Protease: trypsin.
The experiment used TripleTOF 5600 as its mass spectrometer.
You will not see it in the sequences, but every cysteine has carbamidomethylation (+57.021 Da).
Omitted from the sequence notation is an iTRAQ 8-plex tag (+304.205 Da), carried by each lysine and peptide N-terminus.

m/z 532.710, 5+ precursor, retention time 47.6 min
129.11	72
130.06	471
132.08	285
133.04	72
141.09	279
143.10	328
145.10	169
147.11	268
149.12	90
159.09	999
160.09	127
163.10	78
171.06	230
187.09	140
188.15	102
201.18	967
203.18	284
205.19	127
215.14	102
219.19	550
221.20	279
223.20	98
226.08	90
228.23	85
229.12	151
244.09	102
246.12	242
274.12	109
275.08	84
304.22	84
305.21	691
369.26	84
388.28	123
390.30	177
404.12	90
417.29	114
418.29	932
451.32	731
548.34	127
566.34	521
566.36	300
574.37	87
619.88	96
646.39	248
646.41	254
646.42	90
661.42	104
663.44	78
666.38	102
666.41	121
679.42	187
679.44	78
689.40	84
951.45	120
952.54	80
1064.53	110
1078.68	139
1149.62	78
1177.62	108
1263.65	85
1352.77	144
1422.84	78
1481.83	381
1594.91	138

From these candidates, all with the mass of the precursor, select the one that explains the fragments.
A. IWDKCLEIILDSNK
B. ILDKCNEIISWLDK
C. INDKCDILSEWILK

The answer is B.

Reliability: 0.99
Fragment assignments: 451.32 y1 +K; 566.34 y2 +D; 679.42 y3 +L; 952.54 y5 +SW; 418.29 b1 +I; 646.41 b3 +LD; 1078.68 b4 +K; 619.88 b5²⁺ +C; 1352.77 b6 +N; 1481.83 b7 +E; 1594.91 b8 +I; 548.34 y2-H2O; 661.42 y3-H2O; 390.30 a1; 404.12 int CNE; 133.04 imm C(cam); 159.09 imm W; 305.21 whole tag